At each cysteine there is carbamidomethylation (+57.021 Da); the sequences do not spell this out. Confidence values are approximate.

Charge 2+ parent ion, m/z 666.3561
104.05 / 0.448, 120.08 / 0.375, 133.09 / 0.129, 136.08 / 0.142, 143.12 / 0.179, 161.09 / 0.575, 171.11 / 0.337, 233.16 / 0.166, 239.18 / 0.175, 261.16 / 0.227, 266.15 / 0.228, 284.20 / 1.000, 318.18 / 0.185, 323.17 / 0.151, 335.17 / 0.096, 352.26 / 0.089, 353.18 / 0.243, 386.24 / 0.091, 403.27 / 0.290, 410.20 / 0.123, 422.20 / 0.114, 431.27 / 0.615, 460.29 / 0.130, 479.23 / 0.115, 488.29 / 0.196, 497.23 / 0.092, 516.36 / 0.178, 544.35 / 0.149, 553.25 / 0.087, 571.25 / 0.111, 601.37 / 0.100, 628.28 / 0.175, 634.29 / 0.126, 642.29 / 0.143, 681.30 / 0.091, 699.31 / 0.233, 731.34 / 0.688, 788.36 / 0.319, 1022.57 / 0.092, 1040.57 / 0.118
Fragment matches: 161.09: y2 | 634.29: y7 | 731.34: y8 | 788.36: y9 | 171.11: b2 | 284.20: b3 | 431.27: b4 | 544.35: b5 | 601.37: b6 | 1040.57: b11 | 1022.57: b11-H2O | 143.12: a2 | 403.27: a4 | 516.36: a5 | 233.16: int. IF-CO | 261.16: int. IF | 266.15: int. PPA | 318.18: int. FLG | 323.17: int. GPPA | 353.18: int. PPAS | 571.25: int. PPASSM | 104.05: M immonium | 120.08: F immonium
Likeliest peptide: GIIFLGPPASSMAA (confident)
PTMs: none; Formula: C61H98N14O17S; Calculated monoisotopic mass: 1330.6955 Da; Explained intensity: 76%; Bond coverage: 8 of 13; Observed mass: 1330.698 Da; Cleavage: one end was not made by the enzyme; Order taken from the database: G1-I2, P8-S11

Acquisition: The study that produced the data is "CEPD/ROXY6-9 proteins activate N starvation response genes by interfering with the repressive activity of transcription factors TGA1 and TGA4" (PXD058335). Species sampled: Arabidopsis thaliana. Sample details: strain: Col-0; material: root; treatment: biotin 150 µM, 1 h; extract: streptavidin pull-down of biotinylated proteins. The protease here was trypsin. Instrument | Q Exactive HF. The peak lists were processed by MaxQuant, which moves fragments of known charge to their 1+ m/z.